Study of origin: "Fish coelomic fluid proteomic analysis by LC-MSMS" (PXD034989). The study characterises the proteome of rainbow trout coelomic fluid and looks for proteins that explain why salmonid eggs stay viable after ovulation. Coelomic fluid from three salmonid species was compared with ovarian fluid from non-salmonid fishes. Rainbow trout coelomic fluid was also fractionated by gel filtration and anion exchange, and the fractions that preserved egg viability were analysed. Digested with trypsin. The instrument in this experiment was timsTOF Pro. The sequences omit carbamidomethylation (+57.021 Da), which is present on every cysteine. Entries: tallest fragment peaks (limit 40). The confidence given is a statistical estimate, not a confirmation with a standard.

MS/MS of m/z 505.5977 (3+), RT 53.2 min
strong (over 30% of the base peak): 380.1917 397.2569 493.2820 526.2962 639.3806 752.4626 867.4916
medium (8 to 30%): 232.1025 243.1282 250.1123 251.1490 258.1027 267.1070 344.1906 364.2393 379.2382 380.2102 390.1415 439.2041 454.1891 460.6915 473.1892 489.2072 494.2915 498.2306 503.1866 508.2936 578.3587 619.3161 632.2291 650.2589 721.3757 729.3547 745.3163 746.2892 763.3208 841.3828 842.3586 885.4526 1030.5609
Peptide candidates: {"LEQNYDLIEHLK": "firm"}
Modifications: none
Calculated monoisotopic mass: 1513.7777 Da
Precursor error: -4.2 ppm
Intensity explained: 59%
Observed mass: 1513.771 Da
Stretches of unproven order: L1-N4, H10-K12
Ion assignments:
- 397.2569: y3
- 526.2962: y4
- 639.3806: y5
- 752.4626: y6
- 867.4916: y7
- 1030.5609: y8
- 763.3208: b6
- 508.2936: y4-H2O
- 745.3163: b6-H2O
- 746.2892: b6-NH3
- 251.1490: internal HL
- 267.1070: internal EH
- 380.1917: internal IEH